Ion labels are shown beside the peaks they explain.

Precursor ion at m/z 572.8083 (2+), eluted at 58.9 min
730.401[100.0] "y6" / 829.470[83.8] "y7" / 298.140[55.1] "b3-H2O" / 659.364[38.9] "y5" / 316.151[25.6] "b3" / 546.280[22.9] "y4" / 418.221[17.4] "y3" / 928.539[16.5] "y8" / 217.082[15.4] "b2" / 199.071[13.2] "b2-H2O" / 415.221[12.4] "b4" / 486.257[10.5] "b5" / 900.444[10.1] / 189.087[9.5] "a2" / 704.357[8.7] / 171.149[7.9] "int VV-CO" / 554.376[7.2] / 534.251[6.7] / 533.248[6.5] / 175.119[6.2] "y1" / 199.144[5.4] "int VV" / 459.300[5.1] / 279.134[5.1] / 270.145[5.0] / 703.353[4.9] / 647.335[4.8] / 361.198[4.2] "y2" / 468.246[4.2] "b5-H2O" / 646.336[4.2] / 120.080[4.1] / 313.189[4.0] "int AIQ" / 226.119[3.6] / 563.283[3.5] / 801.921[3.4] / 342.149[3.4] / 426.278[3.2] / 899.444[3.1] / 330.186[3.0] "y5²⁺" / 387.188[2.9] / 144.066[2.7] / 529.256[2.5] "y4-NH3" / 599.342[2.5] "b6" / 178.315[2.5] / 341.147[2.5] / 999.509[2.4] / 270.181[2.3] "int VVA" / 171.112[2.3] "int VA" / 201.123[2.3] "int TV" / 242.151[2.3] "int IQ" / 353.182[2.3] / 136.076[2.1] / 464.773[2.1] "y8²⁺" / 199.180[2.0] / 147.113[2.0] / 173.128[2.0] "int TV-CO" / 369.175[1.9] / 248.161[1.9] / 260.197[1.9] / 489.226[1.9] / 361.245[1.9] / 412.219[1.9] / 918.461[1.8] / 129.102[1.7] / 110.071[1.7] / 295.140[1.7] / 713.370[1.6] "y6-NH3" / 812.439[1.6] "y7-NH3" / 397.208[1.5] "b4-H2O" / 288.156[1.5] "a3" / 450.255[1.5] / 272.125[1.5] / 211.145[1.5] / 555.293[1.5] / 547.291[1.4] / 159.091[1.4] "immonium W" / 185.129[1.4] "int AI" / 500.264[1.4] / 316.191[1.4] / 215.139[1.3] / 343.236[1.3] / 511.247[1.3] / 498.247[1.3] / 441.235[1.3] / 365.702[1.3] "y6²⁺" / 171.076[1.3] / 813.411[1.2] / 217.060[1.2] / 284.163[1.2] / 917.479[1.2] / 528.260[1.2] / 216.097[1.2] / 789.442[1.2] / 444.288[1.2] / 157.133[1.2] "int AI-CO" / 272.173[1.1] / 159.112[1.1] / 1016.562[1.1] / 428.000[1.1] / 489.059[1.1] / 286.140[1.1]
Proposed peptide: DTVVAIQGWR (prob. 99%)
PTMs: none; Mass error: -1.4 ppm; Matched intensity: 74%; Backbone bonds with an ion: 8 of 9; Observed mass: 1143.602 Da; Residues the ladder does not order: D1-T2

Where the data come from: Species in the dataset: Yarrowia lipolytica and Rhodotorula toruloides. The sample: strain: IFO0880; material: cells; method: label-free data-dependent acquisition, Orbitrap Fusion Lumos. Proteolytic enzyme: trypsin. Acquired with HCD fragmentation.